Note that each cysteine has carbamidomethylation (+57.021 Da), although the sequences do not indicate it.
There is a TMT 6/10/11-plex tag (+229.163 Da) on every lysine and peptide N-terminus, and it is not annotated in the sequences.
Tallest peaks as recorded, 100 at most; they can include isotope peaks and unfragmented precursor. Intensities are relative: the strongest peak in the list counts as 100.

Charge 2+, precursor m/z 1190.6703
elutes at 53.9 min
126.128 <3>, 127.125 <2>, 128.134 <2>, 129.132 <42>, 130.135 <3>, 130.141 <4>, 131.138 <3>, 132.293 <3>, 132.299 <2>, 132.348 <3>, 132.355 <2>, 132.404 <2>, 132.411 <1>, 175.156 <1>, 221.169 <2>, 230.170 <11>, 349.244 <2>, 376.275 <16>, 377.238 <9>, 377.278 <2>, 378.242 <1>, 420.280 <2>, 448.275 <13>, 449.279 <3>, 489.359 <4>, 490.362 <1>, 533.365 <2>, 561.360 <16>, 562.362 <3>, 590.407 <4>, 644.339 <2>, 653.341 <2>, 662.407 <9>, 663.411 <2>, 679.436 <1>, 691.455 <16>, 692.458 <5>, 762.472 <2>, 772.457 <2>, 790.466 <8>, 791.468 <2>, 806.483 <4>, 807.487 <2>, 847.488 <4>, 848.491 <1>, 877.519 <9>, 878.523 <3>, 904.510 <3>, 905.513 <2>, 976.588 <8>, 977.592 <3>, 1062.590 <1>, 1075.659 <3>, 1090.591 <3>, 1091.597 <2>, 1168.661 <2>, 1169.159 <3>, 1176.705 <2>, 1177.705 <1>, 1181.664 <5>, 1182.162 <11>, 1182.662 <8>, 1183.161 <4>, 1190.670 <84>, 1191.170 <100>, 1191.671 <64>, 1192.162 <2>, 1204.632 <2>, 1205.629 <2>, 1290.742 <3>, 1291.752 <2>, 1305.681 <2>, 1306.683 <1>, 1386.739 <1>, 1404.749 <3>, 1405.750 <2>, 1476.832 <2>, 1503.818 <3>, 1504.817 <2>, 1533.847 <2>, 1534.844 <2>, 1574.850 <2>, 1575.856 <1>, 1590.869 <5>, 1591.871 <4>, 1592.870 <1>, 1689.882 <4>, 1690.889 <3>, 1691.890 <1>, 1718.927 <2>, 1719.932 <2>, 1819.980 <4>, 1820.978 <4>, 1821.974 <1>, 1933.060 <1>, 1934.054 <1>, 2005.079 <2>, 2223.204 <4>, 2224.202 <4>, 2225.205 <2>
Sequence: FAITQGGWNTVVADTTLK
Certainty: 99%
Elemental formula: C103[13C]8H176N24[15N]2O31 | Precursor mass error: +2.4 ppm | Bonds covered: 17 of 17 | Neutral mass: 2379.326 Da
Matched peaks: 376.275 = y1 | 489.359 = y2 | 590.407 = y3 | 691.455 = y4 | 806.483 = y5 | 877.519 = y6 | 976.588 = y7 | 1075.659 = y8 | 1176.705 = y9 | 1290.742 = y10 | 1476.832 = y11 | 1533.847 = y12 | 1590.869 = y13 | 1718.927 = y14 | 1819.980 = y15 | 1933.060 = y16 | 377.238 = b1 | 448.275 = b2 | 561.360 = b3 | 662.407 = b4 | 790.466 = b5 | 847.488 = b6 | 904.510 = b7 | 1090.591 = b8 | 1204.632 = b9 | 1305.681 = b10 | 1404.749 = b11 | 1503.818 = b12 | 1574.850 = b13 | 1689.882 = b14 | 772.457 = b5-H2O | 1386.739 = b11-H2O | 349.244 = a1 | 420.280 = a2 | 533.365 = a3 | 762.472 = a5 | 1062.590 = a8 | 1181.664 = prec-H2O^2 | 1182.162 = prec-NH3^2 | 1190.670 = prec^2 | 230.170 = cleaved tag | 126.128 = reporter ion | 127.125 = reporter ion | 128.134 = reporter ion | 129.132 = reporter ion | 130.135 = reporter ion | 130.141 = reporter ion | 131.138 = reporter ion | 377.278 = y1 isotope | 378.242 = b1 isotope | 449.279 = b2 isotope | 490.362 = y2 isotope | 562.362 = b3 isotope | 663.411 = b4 isotope | 692.458 = y4 isotope | 791.468 = b5 isotope | 807.487 = y5 isotope | 848.491 = b6 isotope | 878.523 = y6 isotope | 905.513 = b7 isotope | 977.592 = y7 isotope | 1091.597 = b8 isotope | 1177.705 = y9 isotope | 1182.662 = prec-NH3^2 isotope | 1183.161 = prec-NH3^2 2nd isotope | 1191.170 = prec^2 isotope | 1191.671 = prec^2 2nd isotope | 1205.629 = b9 isotope | 1291.752 = y10 isotope | 1306.683 = b10 isotope | 1405.750 = b11 isotope | 1504.817 = b12 isotope | 1534.844 = y12 isotope | 1575.856 = b13 isotope | 1591.871 = y13 isotope | 1592.870 = y13 2nd isotope | 1690.889 = b14 isotope | 1691.890 = b14 2nd isotope | 1719.932 = y14 isotope | 1820.978 = y15 isotope | 1821.974 = y15 2nd isotope | 1934.054 = y16 isotope

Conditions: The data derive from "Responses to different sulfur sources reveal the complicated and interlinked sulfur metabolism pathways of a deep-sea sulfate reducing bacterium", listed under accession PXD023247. The sample originates from Oceanidesulfovibrio marinus. The sample: run type: fraction series; strain: CS1; material: cells. Proteolysis was carried out with trypsin. MS/MS on Q Exactive Plus, fragmentation by HCD.